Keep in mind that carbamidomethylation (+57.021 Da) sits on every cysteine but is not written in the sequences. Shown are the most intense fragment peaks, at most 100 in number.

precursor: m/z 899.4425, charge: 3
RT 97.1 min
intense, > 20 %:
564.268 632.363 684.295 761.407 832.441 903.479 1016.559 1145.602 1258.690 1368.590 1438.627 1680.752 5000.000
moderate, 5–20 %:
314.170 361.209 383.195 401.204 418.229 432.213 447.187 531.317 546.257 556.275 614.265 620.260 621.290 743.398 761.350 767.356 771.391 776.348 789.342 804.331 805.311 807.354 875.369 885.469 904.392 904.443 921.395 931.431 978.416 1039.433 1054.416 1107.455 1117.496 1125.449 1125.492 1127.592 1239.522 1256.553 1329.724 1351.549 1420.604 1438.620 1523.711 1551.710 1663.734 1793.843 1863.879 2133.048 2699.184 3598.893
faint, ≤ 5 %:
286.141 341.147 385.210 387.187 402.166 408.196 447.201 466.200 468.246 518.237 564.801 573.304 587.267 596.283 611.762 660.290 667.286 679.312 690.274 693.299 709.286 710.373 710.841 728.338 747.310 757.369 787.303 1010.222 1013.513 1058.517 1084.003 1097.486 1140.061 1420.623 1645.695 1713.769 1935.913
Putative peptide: VDVSYGGENGFNQAIELAAETLGDVK, confident, 99%
Mods: none
Chemical formula: C117H182N30O43
Monoisotopic mass: 2695.2977 Da
Error: +3.0 ppm
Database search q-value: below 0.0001
Measured neutral mass: 2695.306 Da
Residues the ladder does not order: V1-V3, G7-E8, D24-K26
Matched peaks: y3 (361.209), y4 (418.229), y5 (531.317), y6 (632.363), y7 (761.407), y8 (832.441), y9 (903.479), y10 (1016.559), y11 (1145.602), y11^2 (573.304), y12 (1258.690), y13 (1329.724), y21 (2133.048), b3 (314.170), b4 (401.204), b5 (564.268), b6 (621.290), b8 (807.354), b9 (921.395), b10 (978.416), b11 (1125.492), b12 (1239.522), b14 (1438.620), b15 (1551.710), b16 (1680.752), b17 (1793.843), b19 (1935.913), y7-18 (743.398), y9-18 (885.469), y11-18 (1127.592), y21-17^2 (1058.517), b4-18 (383.195), b5-18 (546.257), b8-18 (789.342), b14-18 (1420.604), b16-17 (1663.734), a11 (1097.486), a15 (1523.711), internal LGD (286.141), internal ELAA (385.210), internal TLGD (387.187), internal GFNQ (447.201)

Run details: Sample species: Adineta vaga. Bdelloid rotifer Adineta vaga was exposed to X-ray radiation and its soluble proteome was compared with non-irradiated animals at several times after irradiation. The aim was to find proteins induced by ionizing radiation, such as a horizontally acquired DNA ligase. Experimental condition: material: whole animal soluble protein extract. Protein cleavage by trypsin. Analysis was carried out on timsTOF Pro.